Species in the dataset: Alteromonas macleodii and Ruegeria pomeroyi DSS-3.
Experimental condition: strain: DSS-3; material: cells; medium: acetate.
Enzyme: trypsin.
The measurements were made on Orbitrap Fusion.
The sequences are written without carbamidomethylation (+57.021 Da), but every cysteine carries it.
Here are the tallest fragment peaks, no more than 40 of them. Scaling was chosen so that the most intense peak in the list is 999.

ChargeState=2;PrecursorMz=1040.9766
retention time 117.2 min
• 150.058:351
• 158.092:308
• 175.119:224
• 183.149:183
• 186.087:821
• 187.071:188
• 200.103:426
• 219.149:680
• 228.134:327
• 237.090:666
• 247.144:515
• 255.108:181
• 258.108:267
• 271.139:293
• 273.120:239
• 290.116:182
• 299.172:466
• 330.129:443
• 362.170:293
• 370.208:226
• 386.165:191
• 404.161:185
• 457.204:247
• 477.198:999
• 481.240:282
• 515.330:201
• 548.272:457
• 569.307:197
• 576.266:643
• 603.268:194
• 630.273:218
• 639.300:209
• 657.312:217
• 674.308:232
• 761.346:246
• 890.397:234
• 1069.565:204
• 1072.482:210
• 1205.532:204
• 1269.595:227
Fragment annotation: 150.058 (y1), 158.092 (internal GQ-CO), 186.087 (internal GQ), 187.071 (internal DA), 200.103 (internal AQ), 219.149 (a2), 228.134 (internal IN), 237.090 (y2), 247.144 (b2), 255.108 (internal NAS-H2O), 258.108 (internal QE), 271.139 (internal AAQ), 273.120 (internal NAS), 290.116 (y3-H2O), 299.172 (internal AIN), 330.129 (internal VDD), 362.170 (b3), 370.208 (internal AINA), 386.165 (internal DAAQ), 404.161 (y4-H2O), 477.198 (b4), 548.272 (a5), 576.266 (b5), 761.346 (b7), 890.397 (b8), 1205.532 (b11)
Putative peptide: FVDDVGQESIDAAQAINASM, strong, 90%
Calculated monoisotopic mass: 2079.9419 Da; Precursor error: -1.6 ppm; Cleavages seen: 9 of 19; Protein: TRAP transporter solute receptor, DctP family (SPO2628, Q5LQ68); Protein positions: 314-333; Measured neutral mass: 2079.939 Da; Residues the ladder does not order: F1-V2, G6-Q7, S9-D11, A12-A18